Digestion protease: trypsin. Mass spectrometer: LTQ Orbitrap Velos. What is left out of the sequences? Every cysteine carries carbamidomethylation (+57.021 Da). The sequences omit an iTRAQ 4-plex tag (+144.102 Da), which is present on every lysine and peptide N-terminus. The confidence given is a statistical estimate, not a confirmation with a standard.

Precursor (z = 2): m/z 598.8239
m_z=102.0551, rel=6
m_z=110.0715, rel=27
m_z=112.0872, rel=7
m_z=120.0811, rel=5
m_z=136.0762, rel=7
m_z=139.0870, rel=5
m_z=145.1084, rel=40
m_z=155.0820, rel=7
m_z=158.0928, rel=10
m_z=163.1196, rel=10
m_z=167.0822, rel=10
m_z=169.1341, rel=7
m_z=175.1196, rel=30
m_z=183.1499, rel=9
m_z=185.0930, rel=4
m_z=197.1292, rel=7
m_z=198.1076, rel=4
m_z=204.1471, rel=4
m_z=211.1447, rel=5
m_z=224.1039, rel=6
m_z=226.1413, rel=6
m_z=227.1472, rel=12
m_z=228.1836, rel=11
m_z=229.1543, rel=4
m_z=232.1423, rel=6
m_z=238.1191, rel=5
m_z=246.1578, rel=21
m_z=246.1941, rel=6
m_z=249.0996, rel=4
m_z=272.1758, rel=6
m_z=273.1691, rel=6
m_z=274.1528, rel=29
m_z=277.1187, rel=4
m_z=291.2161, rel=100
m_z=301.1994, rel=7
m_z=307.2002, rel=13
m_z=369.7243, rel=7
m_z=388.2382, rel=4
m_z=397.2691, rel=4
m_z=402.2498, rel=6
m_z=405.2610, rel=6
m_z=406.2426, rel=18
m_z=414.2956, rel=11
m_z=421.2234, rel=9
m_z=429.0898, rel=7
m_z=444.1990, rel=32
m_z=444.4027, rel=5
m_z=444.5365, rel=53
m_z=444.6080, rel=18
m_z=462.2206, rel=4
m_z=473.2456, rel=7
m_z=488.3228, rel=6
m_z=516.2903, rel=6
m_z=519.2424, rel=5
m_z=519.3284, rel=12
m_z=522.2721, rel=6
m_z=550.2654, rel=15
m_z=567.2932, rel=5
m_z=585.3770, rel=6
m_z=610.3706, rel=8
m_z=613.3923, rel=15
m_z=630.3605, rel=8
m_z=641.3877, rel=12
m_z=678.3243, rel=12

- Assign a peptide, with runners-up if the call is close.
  {"EFEQIDK": 0.99}

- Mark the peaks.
  291.22 = y1; 406.24 = y2; 519.33 = y3; 274.15 = b1; 421.22 = b2; 550.27 = b3; 678.32 = b4; 388.24 = y2-18; 630.36 = y4-17; 246.16 = a1; 522.27 = a3; 102.06 = immonium E; 120.08 = immonium F; 145.11 = intact tag